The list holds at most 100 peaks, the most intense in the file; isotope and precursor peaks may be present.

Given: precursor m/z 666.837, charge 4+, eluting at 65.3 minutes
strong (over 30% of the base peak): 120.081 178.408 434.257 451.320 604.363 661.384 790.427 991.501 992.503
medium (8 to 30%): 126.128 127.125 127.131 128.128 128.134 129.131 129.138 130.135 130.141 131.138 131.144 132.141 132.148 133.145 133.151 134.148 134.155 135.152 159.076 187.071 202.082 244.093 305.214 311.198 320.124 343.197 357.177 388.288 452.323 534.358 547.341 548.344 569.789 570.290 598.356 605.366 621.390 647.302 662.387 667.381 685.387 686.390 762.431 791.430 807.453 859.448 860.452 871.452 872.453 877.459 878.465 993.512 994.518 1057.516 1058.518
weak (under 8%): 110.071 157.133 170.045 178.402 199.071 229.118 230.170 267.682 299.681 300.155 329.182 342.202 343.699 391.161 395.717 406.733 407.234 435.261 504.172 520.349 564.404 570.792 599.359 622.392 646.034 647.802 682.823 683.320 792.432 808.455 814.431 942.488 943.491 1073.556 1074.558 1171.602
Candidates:
1. [TMTpro]-ELGGESNFGDALLDAGESM[Oxidation]K[TMTpro] [0.99]
PTMs: a TMTpro tag on the N-terminus, oxidation on M19 and a TMTpro tag on K20 | Molecular formula: C101[13C]14H184N24[15N]4O41S | Share of listed intensity explained: 80% | Species: Homo sapiens | Precursor neutral mass: 2663.319 Da | Residues the ladder does not order: F8-L13
Assignments: 451.32 y1, 598.36 y2, 299.68 y2^2, 685.39 y3, 343.20 y3^2, 814.43 y4, 871.45 y5, 942.49 y6, 1057.52 y7, 434.26 b1, 547.34 b2, 604.36 b3, 661.38 b4, 790.43 b5, 877.46 b6, 991.50 b7, 534.36 y2-CH4SO, 267.68 y2-CH4SO^2, 621.39 y3-CH4SO, 667.38 y3-H2O, 311.20 y3-CH4SO^2, 807.45 y5-CH4SO, 993.51 y7-CH4SO, 859.45 b6-H2O, 762.43 a5, 159.08 internal GE-CO, 187.07 internal GE, 202.08 internal SN, 229.12 internal LD, 244.09 internal GGE, 300.16 internal DAL, 320.12 internal FGD, 342.20 internal LLD, 357.18 internal LGGE, 391.16 internal FGDA, 120.08 F immonium, 305.21 whole tag, 126.13 reporter, 127.13 reporter, 127.13 reporter, 128.13 reporter, 128.13 reporter, 129.13 reporter, 129.14 reporter, 130.14 reporter, 130.14 reporter, 131.14 reporter, 131.14 reporter, 132.14 reporter, 132.15 reporter, 133.15 reporter, 133.15 reporter, 134.15 reporter, 134.16 reporter, 135.15 reporter, 343.70 y3^2+i, 435.26 b1+i, 452.32 y1+i, 548.34 b2+i, 599.36 y2+i, 605.37 b3+i, 622.39 y3-CH4SO+i, 662.39 b4+i, 686.39 y3+i, 791.43 b5+i, 792.43 b5+2i, 808.46 y5-CH4SO+i, 860.45 b6-H2O+i, 872.45 y5+i, 878.47 b6+i, 943.49 y6+i, 992.50 b7+i, 994.52 y7-CH4SO+i, 1058.52 y7+i

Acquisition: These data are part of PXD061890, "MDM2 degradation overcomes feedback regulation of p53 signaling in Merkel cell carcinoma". Taxonomy: Homo sapiens. Protease for the digest: trypsin. Acquisition: HCD on Orbitrap Fusion Lumos.